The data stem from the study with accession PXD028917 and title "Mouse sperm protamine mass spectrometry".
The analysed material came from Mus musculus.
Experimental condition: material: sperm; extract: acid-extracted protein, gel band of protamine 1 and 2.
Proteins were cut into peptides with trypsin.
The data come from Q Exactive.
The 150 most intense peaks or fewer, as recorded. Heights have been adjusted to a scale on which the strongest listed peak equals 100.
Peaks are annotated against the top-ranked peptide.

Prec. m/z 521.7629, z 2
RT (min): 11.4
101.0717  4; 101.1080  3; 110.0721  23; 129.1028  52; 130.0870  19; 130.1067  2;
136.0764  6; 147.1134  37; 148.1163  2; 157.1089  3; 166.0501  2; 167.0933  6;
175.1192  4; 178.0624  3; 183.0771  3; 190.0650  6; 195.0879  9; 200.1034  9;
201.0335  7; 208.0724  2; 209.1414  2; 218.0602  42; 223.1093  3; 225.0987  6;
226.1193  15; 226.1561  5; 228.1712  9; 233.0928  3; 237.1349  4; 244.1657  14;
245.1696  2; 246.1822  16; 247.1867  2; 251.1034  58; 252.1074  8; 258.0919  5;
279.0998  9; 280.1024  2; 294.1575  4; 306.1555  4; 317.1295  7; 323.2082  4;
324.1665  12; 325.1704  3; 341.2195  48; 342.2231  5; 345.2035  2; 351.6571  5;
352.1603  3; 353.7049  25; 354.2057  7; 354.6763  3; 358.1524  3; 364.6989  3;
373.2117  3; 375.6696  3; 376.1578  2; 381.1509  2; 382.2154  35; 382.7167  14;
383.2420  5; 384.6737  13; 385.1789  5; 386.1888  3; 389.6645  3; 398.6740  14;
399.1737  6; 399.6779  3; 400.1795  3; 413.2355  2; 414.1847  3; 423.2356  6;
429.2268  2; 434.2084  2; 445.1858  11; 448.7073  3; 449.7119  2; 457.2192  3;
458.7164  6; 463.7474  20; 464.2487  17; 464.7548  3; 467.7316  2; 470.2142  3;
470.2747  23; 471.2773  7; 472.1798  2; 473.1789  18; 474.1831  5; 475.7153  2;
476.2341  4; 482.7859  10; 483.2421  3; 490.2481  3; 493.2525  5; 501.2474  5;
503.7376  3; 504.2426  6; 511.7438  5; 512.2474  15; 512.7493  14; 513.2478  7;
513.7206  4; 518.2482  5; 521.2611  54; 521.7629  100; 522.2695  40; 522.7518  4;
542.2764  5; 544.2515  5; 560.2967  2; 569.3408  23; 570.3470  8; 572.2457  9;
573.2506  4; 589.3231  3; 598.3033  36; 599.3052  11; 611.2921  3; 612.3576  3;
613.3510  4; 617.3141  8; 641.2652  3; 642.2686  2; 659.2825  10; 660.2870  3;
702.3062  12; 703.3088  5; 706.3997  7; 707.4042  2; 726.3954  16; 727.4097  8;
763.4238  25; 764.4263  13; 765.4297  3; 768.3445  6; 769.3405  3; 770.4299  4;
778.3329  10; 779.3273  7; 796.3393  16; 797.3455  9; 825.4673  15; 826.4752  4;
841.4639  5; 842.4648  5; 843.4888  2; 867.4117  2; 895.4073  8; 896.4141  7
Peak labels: 101.1080 -> imm. K, 129.1028 -> y1-H2O, 130.0870 -> y1-NH3, 130.1067 -> y1-H2O iso1, 147.1134 -> y1, 148.1163 -> y1 iso1, 190.0650 -> a2, 218.0602 -> b2, 226.1561 -> y2-H2O, 244.1657 -> y2, 245.1696 -> y2 iso1, 317.1295 -> b3, 323.2082 -> y3-H2O, 341.2195 -> y3, 342.2231 -> y3 iso1, 351.6571 -> b6 2+, 352.1603 -> b6 2+ iso1, 386.1888 -> internal KPC(+57.02), 413.2355 -> y7 2+, 448.7073 -> b8 2+, 483.2421 -> y4-H2O, 493.2525 -> y8 2+, 501.2474 -> y4, 521.7629 -> precursor 2+, 522.2695 -> precursor 2+ iso1, 542.2764 -> b5, 598.3033 -> y5, 599.3052 -> y5 iso1, 702.3062 -> b6, 703.3088 -> b6 iso1, 726.3954 -> y6, 825.4673 -> y7, 826.4752 -> y7 iso1
Top candidate: GC(+57.02)VKPC(+57.02)PPK
Reliability: 99%
Other contenders: -
Formula: C44H75N13O12S2
Intensity explained: 37%
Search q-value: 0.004
Protein: Late cornified envelope-like proline-rich protein 1 (Lelp1, Q9DAE3)
Residues: 103-111
Likely also present: DYGHVSHVK (2+, m/z 521.26): 246.1822 -> y2, 279.0998 -> b2, 383.2420 -> y3, 470.2747 -> y4, 473.1789 -> b4, 569.3408 -> y5, 572.2457 -> b5, 659.2825 -> b6, 706.3997 -> y6, 763.4238 -> y7, 796.3393 -> b7, 895.4073 -> b8